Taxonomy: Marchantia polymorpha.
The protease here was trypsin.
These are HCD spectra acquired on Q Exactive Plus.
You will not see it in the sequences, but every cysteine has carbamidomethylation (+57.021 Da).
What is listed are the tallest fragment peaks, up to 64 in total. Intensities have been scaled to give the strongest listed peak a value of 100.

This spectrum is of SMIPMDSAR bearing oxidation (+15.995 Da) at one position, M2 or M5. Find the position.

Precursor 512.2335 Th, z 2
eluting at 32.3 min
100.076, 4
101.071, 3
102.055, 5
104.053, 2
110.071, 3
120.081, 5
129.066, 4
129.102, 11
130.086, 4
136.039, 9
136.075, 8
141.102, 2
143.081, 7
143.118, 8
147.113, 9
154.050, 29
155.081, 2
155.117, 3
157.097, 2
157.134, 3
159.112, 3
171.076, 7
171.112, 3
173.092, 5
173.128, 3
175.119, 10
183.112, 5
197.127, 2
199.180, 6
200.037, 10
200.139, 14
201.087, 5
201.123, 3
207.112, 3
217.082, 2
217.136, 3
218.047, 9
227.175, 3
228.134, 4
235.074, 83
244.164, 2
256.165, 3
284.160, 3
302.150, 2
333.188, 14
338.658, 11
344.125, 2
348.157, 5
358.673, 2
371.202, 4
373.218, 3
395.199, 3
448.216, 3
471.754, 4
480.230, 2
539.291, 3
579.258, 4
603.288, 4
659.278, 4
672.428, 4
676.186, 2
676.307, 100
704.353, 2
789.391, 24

On the basis of b2 at 235.074, y6 at 676.307 and y7 at 789.391, the site that fits is M2, not M5. The modified residue is M2: SM(ox)IPMDSAR.

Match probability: 99%
Peak assignments: immonium M = 104.05, b2-CH4SO = 171.08, y1 = 175.12, b2 = 235.07, b3-CH4SO = 284.16, y3 = 333.19, y6++ = 338.66, internal PMD = 344.13, b3 = 348.16, y7++ = 395.20, y4 = 448.22, p-CH4SO++ = 480.23, y5 = 579.26, y6-NH3 = 659.28, y6 = 676.31, y7 = 789.39